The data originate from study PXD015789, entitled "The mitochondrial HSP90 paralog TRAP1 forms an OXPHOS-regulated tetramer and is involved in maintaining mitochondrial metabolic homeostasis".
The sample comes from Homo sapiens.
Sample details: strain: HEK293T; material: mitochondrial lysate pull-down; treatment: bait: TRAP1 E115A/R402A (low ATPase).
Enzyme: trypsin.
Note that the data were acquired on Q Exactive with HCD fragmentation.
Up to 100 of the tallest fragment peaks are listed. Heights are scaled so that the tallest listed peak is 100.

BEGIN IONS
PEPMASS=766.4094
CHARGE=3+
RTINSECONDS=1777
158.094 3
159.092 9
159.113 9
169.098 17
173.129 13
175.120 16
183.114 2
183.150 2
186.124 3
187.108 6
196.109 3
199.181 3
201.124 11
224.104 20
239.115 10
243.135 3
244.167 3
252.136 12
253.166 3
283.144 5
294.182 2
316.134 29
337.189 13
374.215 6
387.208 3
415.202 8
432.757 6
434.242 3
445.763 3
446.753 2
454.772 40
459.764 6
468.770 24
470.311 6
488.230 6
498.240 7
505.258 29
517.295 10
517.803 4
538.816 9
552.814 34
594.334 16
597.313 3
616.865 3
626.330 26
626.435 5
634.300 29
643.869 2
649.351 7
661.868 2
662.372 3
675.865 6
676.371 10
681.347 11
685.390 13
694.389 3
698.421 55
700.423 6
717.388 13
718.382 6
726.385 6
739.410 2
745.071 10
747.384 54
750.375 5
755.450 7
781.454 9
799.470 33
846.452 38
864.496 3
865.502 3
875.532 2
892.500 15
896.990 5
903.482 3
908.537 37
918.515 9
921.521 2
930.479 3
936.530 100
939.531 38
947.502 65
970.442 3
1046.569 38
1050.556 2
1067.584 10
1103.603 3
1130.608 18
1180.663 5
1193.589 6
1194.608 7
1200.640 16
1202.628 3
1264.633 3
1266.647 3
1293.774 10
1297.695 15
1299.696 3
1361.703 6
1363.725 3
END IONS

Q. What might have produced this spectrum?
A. VTLRLDTHPAM[+15.9949]VTVLEMGAAR [99%]

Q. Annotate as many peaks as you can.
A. 936.53 is b8+; 947.50 is y9+; 698.42 is b6+; 747.38 is y7+; 846.45 is y8+; 1046.57 is y10+; 908.54 is a8+; 552.81 is b10++; 799.47 is b7+; 505.26 is y5+; 634.30 is y6+; 316.13 is int. PAM[+15.9949]; 626.33 is b11++; 468.77 is b8++; 169.10 is int. PA; 1200.64 is y12-CH4SO+; 175.12 is y1+; 1297.70 is y13-CH4SO+; 173.13 is a2+; 717.39 is b13-H2O++; 201.12 is b2+; 681.35 is y13++; 239.12 is int. TH; 517.30 is b9++; 918.52 is b8-H2O+; 781.45 is b7-H2O+; 415.20 is int. PAM[+15.9949]V; 649.35 is y13-CH4SO++; 374.22 is y4+; 675.87 is b12++; 726.39 is b13++; 1361.70 is y13+; 470.31 is b4+; 488.23 is y5-NH3+; 459.76 is b8-H2O++; 896.99 is b16++; 1264.63 is y12+; 243.14 is int. LE; 597.31 is y11++; 930.48 is y9-NH3+; 158.09 is y1-NH3+; 183.11 is b2-H2O+